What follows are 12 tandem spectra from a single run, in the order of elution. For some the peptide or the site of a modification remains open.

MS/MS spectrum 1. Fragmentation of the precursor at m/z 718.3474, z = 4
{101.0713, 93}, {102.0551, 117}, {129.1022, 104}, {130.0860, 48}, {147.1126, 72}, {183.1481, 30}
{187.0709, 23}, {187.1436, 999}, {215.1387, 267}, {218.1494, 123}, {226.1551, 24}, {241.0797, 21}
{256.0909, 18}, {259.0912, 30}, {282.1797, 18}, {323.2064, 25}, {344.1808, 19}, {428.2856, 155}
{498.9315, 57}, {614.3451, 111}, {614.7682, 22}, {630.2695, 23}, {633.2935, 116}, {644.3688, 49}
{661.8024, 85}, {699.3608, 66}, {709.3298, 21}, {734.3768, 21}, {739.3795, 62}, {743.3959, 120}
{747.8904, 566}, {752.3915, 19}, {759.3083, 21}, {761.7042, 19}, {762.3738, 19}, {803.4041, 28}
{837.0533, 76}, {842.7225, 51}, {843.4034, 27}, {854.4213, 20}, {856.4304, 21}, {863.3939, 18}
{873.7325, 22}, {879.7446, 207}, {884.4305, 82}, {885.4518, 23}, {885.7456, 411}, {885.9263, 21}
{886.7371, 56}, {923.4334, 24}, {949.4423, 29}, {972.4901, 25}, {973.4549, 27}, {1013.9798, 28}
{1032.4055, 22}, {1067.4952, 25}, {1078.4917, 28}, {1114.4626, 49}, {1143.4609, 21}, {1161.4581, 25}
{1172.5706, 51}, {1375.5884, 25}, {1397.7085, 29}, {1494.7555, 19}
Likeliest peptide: TLEENKEEEGSEPPKAETQEGEPIAK at M+1 [0.90]
Modifications: none
Chemical formula: C120H193N31O50
Calculated monoisotopic mass: 2868.3513 Da
Source protein: Peptidyl-prolyl cis-trans isomerase E (PPIE, Q9UNP9)
Assignments: 147.1126 y1, 218.1494 y2, 428.2856 y4, 614.3451 y6, 743.3959 y7, 972.4901 y9, 1172.5706 y11, 1397.7085 y13, 699.3608 y13(2+), 1494.7555 y14, 747.8904 y14(2+), 498.9315 y14(3+), 884.4305 y17(2+), 761.7042 y21(3+), 842.7225 y23(3+), 885.7456 y24(3+), 923.4334 y25(3+), 215.1387 b2, 344.1808 b3, 973.4549 b8, 1375.5884 b12, 949.4423 b17(2+), 633.2935 b17(3+), 129.1022 y1-18, 130.0860 y1-17, 854.4213 y8-17, 739.3795 y14-17(2+), 803.4041 y15-18(2+), 614.7682 b11-18(2+), 187.1436 a2, 187.0709 int(EG), 226.1551 int(PK), 241.0797 int(EE-18), 259.0912 int(EE), 282.1797 int(PIA), 323.2064 int(PPK), 101.0713 imm Q, 102.0551 imm E

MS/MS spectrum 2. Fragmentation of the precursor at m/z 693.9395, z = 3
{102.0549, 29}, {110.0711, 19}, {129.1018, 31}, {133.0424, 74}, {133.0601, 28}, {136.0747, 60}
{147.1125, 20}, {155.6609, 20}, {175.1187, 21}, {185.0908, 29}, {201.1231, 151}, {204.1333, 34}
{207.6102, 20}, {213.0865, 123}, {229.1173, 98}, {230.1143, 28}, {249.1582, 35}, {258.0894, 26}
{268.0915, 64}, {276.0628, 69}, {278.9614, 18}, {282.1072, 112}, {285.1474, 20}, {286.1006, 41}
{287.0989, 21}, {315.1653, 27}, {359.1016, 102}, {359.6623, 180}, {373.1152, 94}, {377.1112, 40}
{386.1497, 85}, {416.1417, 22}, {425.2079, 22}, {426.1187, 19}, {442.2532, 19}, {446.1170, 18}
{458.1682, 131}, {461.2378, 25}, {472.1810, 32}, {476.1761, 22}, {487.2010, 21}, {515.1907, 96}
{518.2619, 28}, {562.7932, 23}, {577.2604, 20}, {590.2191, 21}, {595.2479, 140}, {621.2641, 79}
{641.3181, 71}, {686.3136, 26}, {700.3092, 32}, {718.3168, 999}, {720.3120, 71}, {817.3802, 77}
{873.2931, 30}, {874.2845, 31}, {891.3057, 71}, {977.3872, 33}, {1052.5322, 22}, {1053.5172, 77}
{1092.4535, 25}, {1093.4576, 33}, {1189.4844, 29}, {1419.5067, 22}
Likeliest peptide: DC[+57.0215]TVNGDEPDC[+57.0215]VPC[+57.0215]QEGK [0.99]
Modifications: carbamidomethylation on C2, carbamidomethylation on C11 and carbamidomethylation on C14
Chemical formula: C80H126N24O35S3
Calculated monoisotopic mass: 2078.7980 Da
Source protein: Tumor necrosis factor receptor superfamily member 6 (FAS, P25445)
Assignments: 147.1125 y1, 204.1333 y2, 461.2378 y4, 621.2641 y5, 718.3168 y6, 359.6623 y6(2+), 817.3802 y7, 1092.4535 y9, 1189.4844 y10, 595.2479 y10(2+), 276.0628 b2, 377.1112 b3, 476.1761 b4, 590.2191 b5, 891.3057 b8, 129.1018 y1-18, 315.1653 y3-18, 700.3092 y6-18, 359.1016 b3-18, 458.1682 b4-18, 873.2931 b8-18, 874.2845 b8-17, 185.0908 int(PD-28), 201.1231 int(TV), 213.0865 int(PD), 258.0894 int(PC[+57.0215]), 287.0989 int(NGD), 373.1152 int(PDC[+57.0215]), 386.1497 int(PC[+57.0215]Q), 416.1417 int(NGDE), 472.1810 int(PDC[+57.0215]V), 515.1907 int(PC[+57.0215]QE), 102.0549 imm E, 133.0424 imm C(cam), 1093.4576 y9 isotope

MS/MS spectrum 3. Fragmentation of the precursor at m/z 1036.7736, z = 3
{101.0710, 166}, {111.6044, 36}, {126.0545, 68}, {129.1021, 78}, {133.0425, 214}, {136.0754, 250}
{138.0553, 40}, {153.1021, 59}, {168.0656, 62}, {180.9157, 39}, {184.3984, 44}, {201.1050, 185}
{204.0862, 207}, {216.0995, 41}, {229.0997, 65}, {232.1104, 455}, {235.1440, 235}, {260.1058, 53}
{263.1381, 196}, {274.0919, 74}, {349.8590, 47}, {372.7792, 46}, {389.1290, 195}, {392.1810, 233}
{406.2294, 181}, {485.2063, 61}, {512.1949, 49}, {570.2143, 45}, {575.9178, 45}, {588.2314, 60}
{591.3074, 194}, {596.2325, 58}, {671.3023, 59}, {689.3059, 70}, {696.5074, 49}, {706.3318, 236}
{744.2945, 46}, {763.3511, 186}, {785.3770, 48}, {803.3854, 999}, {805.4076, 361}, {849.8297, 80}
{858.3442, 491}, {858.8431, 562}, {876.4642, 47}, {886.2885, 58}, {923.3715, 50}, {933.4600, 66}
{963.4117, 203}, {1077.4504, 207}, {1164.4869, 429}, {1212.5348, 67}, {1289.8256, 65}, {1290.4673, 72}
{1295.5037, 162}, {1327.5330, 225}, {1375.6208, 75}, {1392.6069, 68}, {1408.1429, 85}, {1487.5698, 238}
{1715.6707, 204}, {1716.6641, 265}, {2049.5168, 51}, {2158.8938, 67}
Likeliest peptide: VYELSNVQEDSQPMC[+57.0215]YSNC[+57.0215]PDGQSTAK at M+1 [0.90]
Modifications: carbamidomethylation on C15 and carbamidomethylation on C19
Chemical formula: C127H195N35O50S3
Calculated monoisotopic mass: 3106.2954 Da
Source protein: Intercellular adhesion molecule 1 (ICAM1, P05362)
Assignments: 406.2294 y4, 591.3074 y6, 803.3854 y8, 963.4117 y9, 1077.4504 y10, 1164.4869 y11, 1327.5330 y12, 1487.5698 y13, 744.2945 y13(2+), 1715.6707 y15, 858.3442 y15(2+), 263.1381 b2, 392.1810 b3, 706.3318 b6, 805.4076 b7, 933.4600 b8, 1392.6069 b12, 129.1021 y1-18, 785.3770 y8-18, 849.8297 y15-17(2+), 689.3059 b6-17, 1375.6208 b12-17, 235.1440 a2, 201.1050 int(PM-28), 229.0997 int(PM), 389.1290 int(PMC[+57.0215]), 101.0710 imm Q, 133.0425 imm C(cam), 136.0754 imm Y, 858.8431 y15(2+) isotope, 1716.6641 y15 isotope

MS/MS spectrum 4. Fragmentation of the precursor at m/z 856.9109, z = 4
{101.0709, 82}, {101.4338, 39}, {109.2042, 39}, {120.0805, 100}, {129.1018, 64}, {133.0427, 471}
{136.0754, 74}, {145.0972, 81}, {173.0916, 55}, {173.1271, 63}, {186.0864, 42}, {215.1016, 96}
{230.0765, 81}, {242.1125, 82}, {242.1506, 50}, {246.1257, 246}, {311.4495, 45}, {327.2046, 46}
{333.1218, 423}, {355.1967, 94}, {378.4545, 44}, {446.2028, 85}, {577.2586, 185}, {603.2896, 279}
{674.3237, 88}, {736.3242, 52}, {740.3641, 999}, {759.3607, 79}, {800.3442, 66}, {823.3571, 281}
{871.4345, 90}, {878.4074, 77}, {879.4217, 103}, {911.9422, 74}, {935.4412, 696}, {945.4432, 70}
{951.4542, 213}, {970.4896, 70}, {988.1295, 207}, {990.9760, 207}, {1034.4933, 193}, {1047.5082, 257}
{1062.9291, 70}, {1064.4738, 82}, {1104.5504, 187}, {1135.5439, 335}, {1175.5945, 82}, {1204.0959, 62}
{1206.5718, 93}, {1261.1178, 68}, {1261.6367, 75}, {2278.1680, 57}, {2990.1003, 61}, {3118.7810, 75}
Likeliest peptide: TAC[+57.0215]IQSENN[+0.9840]GAALLSAHVGHSVAAQISNNMTEK [0.85]
Modifications: carbamidomethylation on C3 and deamidation on N9
Chemical formula: C140H230N44O52S2
Calculated monoisotopic mass: 3423.6147 Da
Source protein: Rab3 GTPase-activating protein non-catalytic subunit (RAB3GAP2, Q9H2M9)
Assignments: 736.3242 y6, 823.3571 y7, 1135.5439 y10, 1206.5718 y11, 911.9422 y17(2+), 990.9760 y19(2+), 1047.5082 y20(2+), 2278.1680 y22, 1261.1178 y25(2+), 173.0916 b2, 333.1218 b3, 446.2028 b4, 129.1018 y1-18, 145.0972 a2, 242.1506 int(VAA), 101.0709 imm Q, 133.0427 imm C(cam)

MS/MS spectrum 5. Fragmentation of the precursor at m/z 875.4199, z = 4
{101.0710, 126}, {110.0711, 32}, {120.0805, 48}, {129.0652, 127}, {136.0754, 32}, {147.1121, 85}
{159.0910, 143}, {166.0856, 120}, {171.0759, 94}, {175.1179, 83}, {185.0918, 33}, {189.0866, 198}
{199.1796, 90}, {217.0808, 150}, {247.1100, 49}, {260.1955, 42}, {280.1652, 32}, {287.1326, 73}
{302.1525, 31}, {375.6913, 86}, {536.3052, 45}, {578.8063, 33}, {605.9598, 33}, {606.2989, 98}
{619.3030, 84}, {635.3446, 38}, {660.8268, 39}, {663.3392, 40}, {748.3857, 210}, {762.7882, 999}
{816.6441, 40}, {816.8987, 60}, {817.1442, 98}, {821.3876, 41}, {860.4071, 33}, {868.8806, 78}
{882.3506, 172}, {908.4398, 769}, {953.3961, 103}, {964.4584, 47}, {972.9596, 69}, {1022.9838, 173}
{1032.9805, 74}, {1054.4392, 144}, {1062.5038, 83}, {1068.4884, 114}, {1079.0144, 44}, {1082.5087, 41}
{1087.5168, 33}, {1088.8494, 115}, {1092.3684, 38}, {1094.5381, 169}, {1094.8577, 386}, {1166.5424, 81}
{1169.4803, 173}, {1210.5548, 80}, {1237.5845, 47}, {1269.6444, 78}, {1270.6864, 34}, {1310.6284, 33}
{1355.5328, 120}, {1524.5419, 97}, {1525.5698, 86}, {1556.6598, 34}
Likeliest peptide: TDPSLDLHSLSSAETQPAQEELREDPDFEIK at M+1 [0.90]
Modifications: none
Chemical formula: C149H233N39O58
Calculated monoisotopic mass: 3496.6482 Da
Source protein: Protein 4.1 (EPB41, P11171)
Assignments: 147.1121 y1, 260.1955 y2, 536.3052 y4, 748.3857 y6, 908.4398 y15(2+), 605.9598 y15(3+), 1022.9838 y17(2+), 1087.5168 y18(2+), 1166.5424 y20(2+), 1094.5381 y29(3+), 217.0808 b2, 189.0866 a2, 663.3392 int(PSLDLH), 101.0710 imm Q, 110.0711 imm H, 120.0805 imm F, 606.2989 y15(3+) isotope

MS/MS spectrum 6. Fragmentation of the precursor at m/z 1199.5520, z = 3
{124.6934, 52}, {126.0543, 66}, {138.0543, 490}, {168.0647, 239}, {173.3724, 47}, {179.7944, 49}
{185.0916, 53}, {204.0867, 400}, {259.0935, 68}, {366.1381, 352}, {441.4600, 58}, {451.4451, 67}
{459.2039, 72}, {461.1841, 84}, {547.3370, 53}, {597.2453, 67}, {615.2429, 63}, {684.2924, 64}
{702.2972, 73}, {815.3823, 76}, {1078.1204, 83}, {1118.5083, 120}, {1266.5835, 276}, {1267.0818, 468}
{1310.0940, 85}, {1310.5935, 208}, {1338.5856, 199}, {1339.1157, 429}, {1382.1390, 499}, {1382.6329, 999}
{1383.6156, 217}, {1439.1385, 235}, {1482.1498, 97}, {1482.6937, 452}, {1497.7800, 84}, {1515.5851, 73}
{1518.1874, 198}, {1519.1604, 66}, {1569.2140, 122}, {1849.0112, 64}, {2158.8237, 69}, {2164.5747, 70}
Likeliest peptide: TTEETASISGSPAESSC[+57.0215]Q[+0.9840]VEHSSALAVEELGFER [0.85]
Modifications: carbamidomethylation on C17 and deamidation on Q18
Chemical formula: C148H234N40O62S
Calculated monoisotopic mass: 3595.6108 Da
Source protein: Ubiquitin carboxyl-terminal hydrolase MINDY-3 (MINDY3, Q9H8M7)
Assignments: 1118.5083 y20(2+), 1267.0818 y23(2+), 1310.5935 y24(2+), 1339.1157 y25(2+), 1382.6329 y26(2+), 1439.1385 y27(2+), 1482.6937 y28(2+), 1518.1874 y29(2+), 461.1841 b4, 1310.0940 b26(2+), 185.0916 b2-18, 702.2972 b7-18, 815.3823 b8-18, 259.0935 int(EE)

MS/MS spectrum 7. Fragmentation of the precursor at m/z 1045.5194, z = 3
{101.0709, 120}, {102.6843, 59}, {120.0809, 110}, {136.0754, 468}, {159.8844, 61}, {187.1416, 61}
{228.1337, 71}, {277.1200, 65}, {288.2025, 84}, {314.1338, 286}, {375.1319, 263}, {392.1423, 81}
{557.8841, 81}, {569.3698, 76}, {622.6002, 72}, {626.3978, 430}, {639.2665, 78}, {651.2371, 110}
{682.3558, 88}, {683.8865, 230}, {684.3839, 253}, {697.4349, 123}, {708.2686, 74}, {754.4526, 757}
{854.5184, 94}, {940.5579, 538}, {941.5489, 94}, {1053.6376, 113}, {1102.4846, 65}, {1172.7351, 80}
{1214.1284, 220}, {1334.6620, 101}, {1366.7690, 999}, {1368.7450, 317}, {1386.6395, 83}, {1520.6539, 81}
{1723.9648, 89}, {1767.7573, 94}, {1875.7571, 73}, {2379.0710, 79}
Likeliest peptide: MDQFEGPPPNYINTYPTDLSVGAGPAILR at M+1 [0.80]
Assignments: 288.2025 y2, 569.3698 y5, 626.3978 y6, 697.4349 y7, 754.4526 y8, 940.5579 y10, 1053.6376 y11, 1366.7690 y14, 683.8865 y14(2+), 375.1319 b3, 651.2371 b5, 708.2686 b6, 1767.7573 b15, 228.1337 int(IN), 277.1200 int(FE), 314.1338 int(PTD), 682.3558 int(PPPNYI), 101.0709 imm Q, 120.0809 imm F, 136.0754 imm Y, 684.3839 y14(2+) isotope

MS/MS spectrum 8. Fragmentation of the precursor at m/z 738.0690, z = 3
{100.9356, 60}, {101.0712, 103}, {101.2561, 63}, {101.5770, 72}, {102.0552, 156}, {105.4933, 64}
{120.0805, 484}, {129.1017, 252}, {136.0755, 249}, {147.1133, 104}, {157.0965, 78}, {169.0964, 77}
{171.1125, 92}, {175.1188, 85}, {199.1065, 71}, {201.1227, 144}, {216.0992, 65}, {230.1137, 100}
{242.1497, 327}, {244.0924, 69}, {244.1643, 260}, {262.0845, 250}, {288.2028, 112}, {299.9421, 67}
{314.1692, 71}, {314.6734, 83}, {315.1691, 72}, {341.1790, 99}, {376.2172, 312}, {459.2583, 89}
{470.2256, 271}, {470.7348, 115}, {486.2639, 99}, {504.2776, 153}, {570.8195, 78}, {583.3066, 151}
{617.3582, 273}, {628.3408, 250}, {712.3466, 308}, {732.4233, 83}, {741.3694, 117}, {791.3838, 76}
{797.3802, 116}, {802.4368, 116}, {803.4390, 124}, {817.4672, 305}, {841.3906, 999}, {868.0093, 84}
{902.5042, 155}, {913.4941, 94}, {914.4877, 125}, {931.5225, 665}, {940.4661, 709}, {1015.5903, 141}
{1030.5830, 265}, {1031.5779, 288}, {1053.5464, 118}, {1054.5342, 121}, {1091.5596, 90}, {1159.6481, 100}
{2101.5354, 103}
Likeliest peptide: PTAAELEEVLQVNSLIQTQK at M+1 [0.90]
Modifications: none
Chemical formula: C96H163N25O34
Calculated monoisotopic mass: 2210.1794 Da
Source protein: Extended synaptotagmin-1 (ESYT1, Q9BSJ8)
Assignments: 147.1133 y1, 376.2172 y3, 504.2776 y4, 617.3582 y5, 817.4672 y7, 931.5225 y8, 1030.5830 y9, 199.1065 b2, 341.1790 b4, 470.2256 b5, 583.3066 b6, 712.3466 b7, 841.3906 b8, 940.4661 b9, 1053.5464 b10, 129.1017 y1-18, 486.2639 y4-18, 913.4941 y8-18, 914.4877 y8-17, 570.8195 y10-18(2+), 171.1125 a2, 242.1497 a3, 201.1227 int(SL), 230.1137 int(QT), 314.1692 int(AEL), 101.0712 imm Q, 102.0552 imm E, 1031.5779 y9 isotope

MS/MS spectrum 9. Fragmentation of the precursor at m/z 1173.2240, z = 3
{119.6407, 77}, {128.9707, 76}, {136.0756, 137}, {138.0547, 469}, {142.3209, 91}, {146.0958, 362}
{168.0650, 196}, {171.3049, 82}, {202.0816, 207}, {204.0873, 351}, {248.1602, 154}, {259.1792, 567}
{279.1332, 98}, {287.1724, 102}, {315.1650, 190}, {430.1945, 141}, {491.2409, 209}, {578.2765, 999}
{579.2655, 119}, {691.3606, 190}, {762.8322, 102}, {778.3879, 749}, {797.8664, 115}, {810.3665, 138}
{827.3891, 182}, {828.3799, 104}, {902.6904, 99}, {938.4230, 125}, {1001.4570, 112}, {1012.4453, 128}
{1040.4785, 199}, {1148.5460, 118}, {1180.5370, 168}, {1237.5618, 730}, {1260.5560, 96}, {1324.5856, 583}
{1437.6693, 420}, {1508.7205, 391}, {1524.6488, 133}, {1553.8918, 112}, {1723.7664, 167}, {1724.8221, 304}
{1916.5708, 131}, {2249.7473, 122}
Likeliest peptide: SNLDPSNVDSLFYAAQASQALSGC[+57.0215]EISISNETK at M+1 [0.90]
Modifications: carbamidomethylation on C24
Chemical formula: C148H234N40O57S
Calculated monoisotopic mass: 3515.6362 Da
Source protein: Dolichyl-diphosphooligosaccharide--protein glycosyltransferase subunit 2 (RPN2, P04844)
Assignments: 248.1602 y2, 491.2409 y4, 578.2765 y5, 691.3606 y6, 778.3879 y7, 1180.5370 y10, 1237.5618 y11, 1324.5856 y12, 1437.6693 y13, 1508.7205 y14, 202.0816 b2, 315.1650 b3, 430.1945 b4, 827.3891 b8, 810.3665 b8-17, 287.1724 a3, 136.0756 imm Y

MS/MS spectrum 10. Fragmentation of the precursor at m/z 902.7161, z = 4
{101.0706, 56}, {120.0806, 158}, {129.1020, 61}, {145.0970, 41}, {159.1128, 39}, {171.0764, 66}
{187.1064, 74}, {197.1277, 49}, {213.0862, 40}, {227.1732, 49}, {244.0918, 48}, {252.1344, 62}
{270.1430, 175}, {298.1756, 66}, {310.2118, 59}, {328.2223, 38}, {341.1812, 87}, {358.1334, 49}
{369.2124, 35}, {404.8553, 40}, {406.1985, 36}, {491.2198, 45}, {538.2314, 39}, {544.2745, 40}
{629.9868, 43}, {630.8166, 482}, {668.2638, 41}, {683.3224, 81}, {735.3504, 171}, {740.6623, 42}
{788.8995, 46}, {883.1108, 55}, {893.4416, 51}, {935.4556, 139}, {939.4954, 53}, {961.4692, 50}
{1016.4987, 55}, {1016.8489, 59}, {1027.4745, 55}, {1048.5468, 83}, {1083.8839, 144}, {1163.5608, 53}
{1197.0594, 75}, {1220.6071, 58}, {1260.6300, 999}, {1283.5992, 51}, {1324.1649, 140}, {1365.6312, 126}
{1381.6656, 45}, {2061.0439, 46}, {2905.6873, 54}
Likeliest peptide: VSTASLTSVDPAGHIIDLVNDQLPDISISEEDKK at M+1 [0.45] / VSTASLTSVDPAGHIIDLVN[+0.9840]DQLPDISISEEDKK [0.10] / VSTASLTSVDPAGHIIDLVNDQ[+0.9840]LPDISISEEDKK [0.05]
Assignments under the best match: 735.3504 y6, 935.4556 y8, 1048.5468 y9, 1163.5608 y10, 1260.6300 y11, 630.8166 y11(2+), 1016.8489 y28(3+), 187.1064 b2, 961.4692 b10, 129.1020 y1-18, 270.1430 b3-18, 341.1812 b4-18, 159.1128 a2, 213.0862 int(DP), 227.1732 int(II), 244.0918 int(DQ), 358.1334 int(NDQ), 101.0706 imm Q

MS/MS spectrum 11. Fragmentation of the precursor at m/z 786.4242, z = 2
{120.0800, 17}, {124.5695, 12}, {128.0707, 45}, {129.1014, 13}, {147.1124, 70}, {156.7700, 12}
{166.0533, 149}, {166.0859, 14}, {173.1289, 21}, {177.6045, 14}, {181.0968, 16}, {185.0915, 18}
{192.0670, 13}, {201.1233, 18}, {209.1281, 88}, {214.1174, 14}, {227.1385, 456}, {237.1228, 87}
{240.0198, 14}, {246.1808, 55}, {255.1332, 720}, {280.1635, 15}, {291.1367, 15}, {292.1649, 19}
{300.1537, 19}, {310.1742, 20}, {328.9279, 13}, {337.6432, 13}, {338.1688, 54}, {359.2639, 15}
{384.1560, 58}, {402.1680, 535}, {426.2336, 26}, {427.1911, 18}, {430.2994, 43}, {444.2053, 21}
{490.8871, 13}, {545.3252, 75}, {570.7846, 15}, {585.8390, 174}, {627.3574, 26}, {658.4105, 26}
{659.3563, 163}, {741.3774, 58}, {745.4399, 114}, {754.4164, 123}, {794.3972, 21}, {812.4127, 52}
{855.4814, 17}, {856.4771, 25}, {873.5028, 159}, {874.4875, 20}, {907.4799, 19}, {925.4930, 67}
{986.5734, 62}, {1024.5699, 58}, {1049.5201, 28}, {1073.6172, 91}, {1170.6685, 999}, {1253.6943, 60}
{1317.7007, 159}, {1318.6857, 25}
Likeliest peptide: [+42.0106]-EVMPSIQSLDALVK [0.99]
Modifications: acetylation on the N-terminus
Chemical formula: C69H118N16O23S
Calculated monoisotopic mass: 1570.8276 Da
Source protein: Gastrokine-1 (GKN1, Q9NS71)
Assignments: 147.1124 y1, 246.1808 y2, 359.2639 y3, 430.2994 y4, 545.3252 y5, 658.4105 y6, 745.4399 y7, 873.5028 y8, 986.5734 y9, 1073.6172 y10, 1170.6685 y11, 585.8390 y11(2+), 402.1680 b3, 129.1014 y1-18, 855.4814 y8-18, 856.4771 y8-17, 384.1560 b3-18, 173.1289 int(SI-28), 185.0915 int(PS), 201.1233 int(SI), 300.1537 int(LDA), 426.2336 int(PSIQ), 444.2053 int(QSLD)

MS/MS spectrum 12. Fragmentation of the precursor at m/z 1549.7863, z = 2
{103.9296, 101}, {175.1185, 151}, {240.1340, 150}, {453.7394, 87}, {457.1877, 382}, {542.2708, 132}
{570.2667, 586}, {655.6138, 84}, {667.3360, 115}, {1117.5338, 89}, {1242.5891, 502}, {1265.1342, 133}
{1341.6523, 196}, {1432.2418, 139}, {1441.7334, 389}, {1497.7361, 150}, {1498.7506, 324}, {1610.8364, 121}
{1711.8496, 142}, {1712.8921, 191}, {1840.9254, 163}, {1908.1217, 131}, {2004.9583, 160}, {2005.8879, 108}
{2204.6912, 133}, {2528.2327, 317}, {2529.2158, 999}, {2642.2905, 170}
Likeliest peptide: GC[+57.0215]PAALPLSNLYETLGVVGSTTTQLYTDR at M+1 [0.80] / GC[+57.0215]PAALPLSN[+0.9840]LYETLGVVGSTTTQLYTDR [0.10]
Source protein: Transforming growth factor-beta-induced protein ig-h3 (TGFBI, Q15582)
Assignments under the best match: 175.1185 y1, 1242.5891 y11, 1341.6523 y12, 1497.7361 y14, 1610.8364 y15, 1840.9254 y17, 457.1877 b5, 570.2667 b6, 667.3360 b7, 1432.2418 y27-17(2+), 542.2708 a6, 240.1340 int(PAA), 1498.7506 y14 isotope

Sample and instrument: Organism(s): Homo sapiens. Conditions of this sample: fraction: 10. The sample was digested using trypsin. These are HCD spectra.